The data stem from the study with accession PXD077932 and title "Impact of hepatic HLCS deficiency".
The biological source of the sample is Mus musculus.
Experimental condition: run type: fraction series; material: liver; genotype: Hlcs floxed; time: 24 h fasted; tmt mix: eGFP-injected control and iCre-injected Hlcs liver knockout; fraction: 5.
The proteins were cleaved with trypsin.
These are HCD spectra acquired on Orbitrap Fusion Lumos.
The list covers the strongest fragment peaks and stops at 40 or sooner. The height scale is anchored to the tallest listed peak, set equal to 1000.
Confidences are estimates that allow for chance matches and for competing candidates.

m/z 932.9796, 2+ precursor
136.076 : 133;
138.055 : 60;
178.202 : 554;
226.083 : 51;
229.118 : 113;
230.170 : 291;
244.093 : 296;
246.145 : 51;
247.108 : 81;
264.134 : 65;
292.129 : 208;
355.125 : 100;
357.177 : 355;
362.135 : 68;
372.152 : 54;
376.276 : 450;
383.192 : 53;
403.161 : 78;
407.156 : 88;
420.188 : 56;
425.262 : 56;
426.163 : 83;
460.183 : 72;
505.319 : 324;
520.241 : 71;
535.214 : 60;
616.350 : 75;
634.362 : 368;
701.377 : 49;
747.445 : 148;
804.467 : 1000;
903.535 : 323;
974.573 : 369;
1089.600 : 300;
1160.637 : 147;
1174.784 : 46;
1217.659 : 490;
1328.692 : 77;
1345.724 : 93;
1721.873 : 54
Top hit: IDQYQGADAVGLEEK(+229.16)
Probability: 99%
Other contenders: none in contention
PTMs: a TMT 6/10/11-plex tag on K15
Chemical formula: C78[13C]4H130N19[15N]O29
Mass error: +1.6 ppm
Source protein: Thioredoxin-like protein 1 (Txnl1, Q8CDN6)
Position in protein: 88-102
Neutral mass: 1863.945 Da
Residues the ladder does not order: I1-D2
Labelled peaks:
136.076 : 133 = Y immonium;
138.055 : 60 = n/a;
178.202 : 554 = n/a;
226.083 : 51 = n/a;
229.118 : 113 = b2;
230.170 : 291 = cleaved tag;
244.093 : 296 = int(DQ);
246.145 : 51 = n/a;
247.108 : 81 = n/a;
264.134 : 65 = int(QY-CO);
292.129 : 208 = int(QY);
355.125 : 100 = n/a;
357.177 : 355 = b3;
362.135 : 68 = n/a;
372.152 : 54 = int(QGAD);
376.276 : 450 = y1;
383.192 : 53 = n/a;
403.161 : 78 = n/a;
407.156 : 88 = int(DQY);
420.188 : 56 = int(QYQ);
425.262 : 56 = n/a;
426.163 : 83 = n/a;
460.183 : 72 = n/a;
505.319 : 324 = y2;
520.241 : 71 = b4;
535.214 : 60 = int(DQYQ);
616.350 : 75 = y3-H2O;
634.362 : 368 = y3;
701.377 : 49 = n/a;
747.445 : 148 = y4;
804.467 : 1000 = y5;
903.535 : 323 = y6;
974.573 : 369 = y7;
1089.600 : 300 = y8;
1160.637 : 147 = y9;
1174.784 : 46 = n/a;
1217.659 : 490 = y10;
1328.692 : 77 = y11-NH3;
1345.724 : 93 = y11;
1721.873 : 54 = n/a